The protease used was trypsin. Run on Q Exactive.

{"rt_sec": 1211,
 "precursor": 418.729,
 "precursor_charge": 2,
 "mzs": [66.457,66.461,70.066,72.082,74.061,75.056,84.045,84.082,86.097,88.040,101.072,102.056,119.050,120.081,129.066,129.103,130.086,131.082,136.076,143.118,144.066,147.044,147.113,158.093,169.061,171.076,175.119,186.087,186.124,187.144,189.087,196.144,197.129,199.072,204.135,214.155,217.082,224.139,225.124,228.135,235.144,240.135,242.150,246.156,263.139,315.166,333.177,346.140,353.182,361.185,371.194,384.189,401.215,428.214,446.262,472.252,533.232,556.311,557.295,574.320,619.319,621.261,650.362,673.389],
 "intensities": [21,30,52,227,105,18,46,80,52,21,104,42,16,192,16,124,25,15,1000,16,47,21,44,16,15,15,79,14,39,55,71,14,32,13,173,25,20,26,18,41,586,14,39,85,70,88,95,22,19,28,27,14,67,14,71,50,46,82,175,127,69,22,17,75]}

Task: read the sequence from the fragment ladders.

The precursor has m/z 418.729 and charge 2+, which gives a neutral mass of 835.443 Da.

y series, C-terminal residue first, counted from water plus a proton (19.018):
y1 147.113: +128.095 = K
y2 204.135: +57.022 = G
y3 333.177: +129.042 = E
y4 446.262: +113.085 = L/I
y5 574.320: +128.058 = Q
y6 673.389: +99.069 = V
End of the y ladder to MH+: 163.06 = Y

The matched peptide is YVQLEGK, calculated mass 835.444 Da. The mass differences alone cannot distinguish L from I.

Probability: 0.99
Matched peaks:
immonium V	72.082
immonium E-H2O	84.045
immonium K-NH3	84.082
immonium L/I	86.097
immonium Q	101.072
immonium E	102.056
y1-H2O+	129.103
y1-NH3+	130.086
immonium Y	136.076
y1+	147.113
y2-H2O+	186.124
y2+	204.135
internal QL-CO	214.155
internal VQ	228.135
a2+	235.144
internal QL	242.150
b2+	263.139
y3-H2O+	315.166
y3+	333.177
internal QLE-H2O	353.182
internal QLE	371.194
internal QLEG	428.214
y4+	446.262
y5-H2O+	556.311
y5-NH3+	557.295
y5+	574.320
y6+	673.389